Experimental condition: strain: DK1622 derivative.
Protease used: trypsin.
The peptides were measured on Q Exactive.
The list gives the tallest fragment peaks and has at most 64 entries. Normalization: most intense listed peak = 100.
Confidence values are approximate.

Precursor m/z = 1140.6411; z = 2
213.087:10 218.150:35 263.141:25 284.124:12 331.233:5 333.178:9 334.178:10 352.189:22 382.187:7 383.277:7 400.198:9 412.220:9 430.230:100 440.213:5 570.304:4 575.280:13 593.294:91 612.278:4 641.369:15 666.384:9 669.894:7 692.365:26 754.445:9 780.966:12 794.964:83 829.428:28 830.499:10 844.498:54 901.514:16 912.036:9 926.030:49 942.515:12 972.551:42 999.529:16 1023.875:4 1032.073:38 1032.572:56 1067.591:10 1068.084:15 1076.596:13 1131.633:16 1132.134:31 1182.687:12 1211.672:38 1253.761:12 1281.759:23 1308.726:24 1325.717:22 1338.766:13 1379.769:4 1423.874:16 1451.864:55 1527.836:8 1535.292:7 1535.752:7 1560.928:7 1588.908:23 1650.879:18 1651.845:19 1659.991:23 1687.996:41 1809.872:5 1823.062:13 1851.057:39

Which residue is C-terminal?
Lysine, i.e. K.

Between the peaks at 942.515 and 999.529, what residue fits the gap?
The gap equals 57.014 and corresponds to glycine (G), which has a residue mass of 57.021.

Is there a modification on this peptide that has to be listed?
No modifications to list.

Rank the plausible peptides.
- ILREEIFAPLVGLHVYPDAK 99%

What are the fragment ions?
y2 (218.150); y3 (333.178); y4 (430.230); y5 (593.294); y6 (692.365); y7 (829.428); y8 (942.515); y9 (999.529); y11 (1211.672); y12 (1308.726); y13 (1379.769); b3 (383.277); b5 (641.369); b6 (754.445); b7 (901.514); b8 (972.551); b10 (1182.687); b11 (1281.759); b12++ (669.894); b13 (1451.864); b14++ (794.964); b15 (1687.996); b15++ (844.498); b16 (1851.057); b16++ (926.030); b18++ (1032.073); b19++ (1067.591); y4-H2O (412.220); y5-H2O (575.280); a11 (1253.761); a13 (1423.874); a15 (1659.991); a16 (1823.062); parent-H2O++ (1131.633); parent-NH3++ (1132.134); internal PD (213.087); internal VY (263.141); internal PDA (284.124); internal HVY (400.198); b18++ isotope (1032.572); b19++ isotope (1068.084)

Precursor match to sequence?
Theoretical m/z 1140.6412; mass error -0.1 ppm.

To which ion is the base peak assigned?
The peak at m/z 430.230 comes from y4, that is, the last 4 residues (PDAK), charge 1+.